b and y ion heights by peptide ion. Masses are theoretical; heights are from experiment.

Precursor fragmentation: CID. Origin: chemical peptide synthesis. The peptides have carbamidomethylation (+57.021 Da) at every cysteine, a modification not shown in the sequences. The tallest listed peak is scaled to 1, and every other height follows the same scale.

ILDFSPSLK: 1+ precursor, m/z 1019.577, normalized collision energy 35
• 342.202  0.030 b3
• 347.229  0.040 y3
• 444.282  1.000 y4
• 489.271  0.010 b4
• 531.314  0.270 y5
• 576.303  0.070 b5
• 673.356  0.020 b6
• 678.382  0.940 y6
• 760.388  0.110 b7
• 793.409  0.320 y7
• 873.472  0.160 b8
• 906.493  0.070 y8

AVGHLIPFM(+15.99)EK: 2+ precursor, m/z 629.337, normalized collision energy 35
• 276.155  0.020 y2
• 365.193  0.130 b4
• 423.191  0.030 y3
• 478.277  0.310 b5
• 491.763  0.050 b9++
• 515.773  0.220 y8++
• 544.284  0.360 y9++
• 556.284  0.030 b10++
• 570.259  0.040 y4
• 591.361  0.740 b6
• 593.818  0.040 y10++
• 667.312  1.000 y5
• 688.414  0.020 b7
• 780.396  0.460 y6
• 835.482  0.020 b8
• 893.480  0.310 y7
• 982.518  0.030 b9
• 1030.539  0.010 y8
• 1087.560  0.040 y9
• 1111.560  0.040 b10

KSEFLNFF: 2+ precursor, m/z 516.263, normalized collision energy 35
• 166.086  0.330 y1
• 216.134  0.010 b2
• 313.155  0.420 y2
• 345.177  0.100 b3
• 360.190  0.020 b6++
• 427.198  0.220 y3
• 433.724  0.280 b7++
• 492.245  0.210 b4
• 540.282  0.080 y4
• 605.329  0.490 b5
• 687.350  0.080 y5
• 719.372  0.510 b6
• 816.393  0.010 y6
• 866.441  1.000 b7

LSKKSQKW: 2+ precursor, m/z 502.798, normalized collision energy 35
• 201.123  0.050 b2
• 205.097  0.060 y1
• 229.160  0.010 b4++
• 329.218  0.040 b3
• 333.192  0.040 y2
• 400.753  1.000 b7++
• 402.740  0.190 y6++
• 446.256  0.260 y7++
• 457.313  0.130 b4
• 461.251  0.030 y3
• 544.345  0.050 b5
• 548.283  0.120 y4
• 672.404  0.090 b6
• 676.378  0.190 y5
• 800.499  0.190 b7
• 804.473  0.070 y6
• 891.505  0.020 y7

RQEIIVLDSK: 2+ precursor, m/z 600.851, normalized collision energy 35
• 234.145  0.370 y2
• 285.167  0.010 b2
• 349.172  0.100 y3
• 370.227  0.020 b6++
• 414.210  0.050 b3
• 426.769  0.020 b7++
• 462.256  0.110 y4
• 527.294  0.060 b4
• 561.324  0.080 y5
• 640.378  0.200 b5
• 674.408  0.030 y6
• 739.446  0.300 b6
• 787.492  0.030 y7
• 852.530  0.230 b7
• 967.557  1.000 b8
• 1044.594  0.030 y9
• 1054.589  0.140 b9

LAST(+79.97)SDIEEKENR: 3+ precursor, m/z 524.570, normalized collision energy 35
• 185.128  0.110 b2
• 272.160  0.020 b3
• 289.162  0.050 y2
• 338.175  0.070 y5++
• 402.696  0.020 y6++
• 418.204  0.030 y3
• 453.174  0.010 b4
• 459.238  0.220 y7++
• 516.751  0.090 y8++
• 546.299  0.020 y4
• 560.267  0.260 y9++
• 642.274  0.020 b11++
• 650.774  0.040 y10++
• 655.233  0.040 b6
• 675.342  0.020 y5
• 694.290  1.000 y11++
• 729.809  0.230 y12++
• 804.385  0.010 y6